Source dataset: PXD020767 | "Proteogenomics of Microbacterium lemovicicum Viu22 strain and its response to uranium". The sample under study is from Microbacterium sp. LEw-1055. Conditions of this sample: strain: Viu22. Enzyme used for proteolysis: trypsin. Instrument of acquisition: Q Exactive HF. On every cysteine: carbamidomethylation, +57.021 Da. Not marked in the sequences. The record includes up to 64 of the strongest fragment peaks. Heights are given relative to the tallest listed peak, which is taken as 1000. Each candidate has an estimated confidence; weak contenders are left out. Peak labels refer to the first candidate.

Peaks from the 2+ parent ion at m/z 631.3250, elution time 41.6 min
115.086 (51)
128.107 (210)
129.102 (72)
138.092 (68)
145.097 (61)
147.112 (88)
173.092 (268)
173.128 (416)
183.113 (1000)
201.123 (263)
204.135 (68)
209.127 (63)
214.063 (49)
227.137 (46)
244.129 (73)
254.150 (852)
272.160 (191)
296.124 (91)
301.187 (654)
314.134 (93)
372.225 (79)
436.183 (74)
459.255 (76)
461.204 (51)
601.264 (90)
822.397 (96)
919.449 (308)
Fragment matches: {"129.102": "y(1)-18", "145.097": "int(TA-28)", "147.112": "y(1)", "173.092": "int(TA)", "173.128": "a(2)", "183.113": "b(2)-18", "201.123": "b(2)", "204.135": "y(2)", "244.129": "int(TAA)", "254.150": "b(3)-18", "272.160": "b(3)", "296.124": "int(PSE-18)", "301.187": "y(3)", "314.134": "int(PSE)", "372.225": "y(4)", "459.255": "y(5)", "461.204": "int(PSEF)", "822.397": "y(8)", "919.449": "y(9)"}
Hits: {"VTAAPSEFSAPGK": 0.99}
Chemical formula: C56H88N14O19; Theoretical neutral mass: 1260.6350 Da; Explained intensity: 88%; Backbone bonds with an ion: 9 of 12; Neutral mass: 1260.635 Da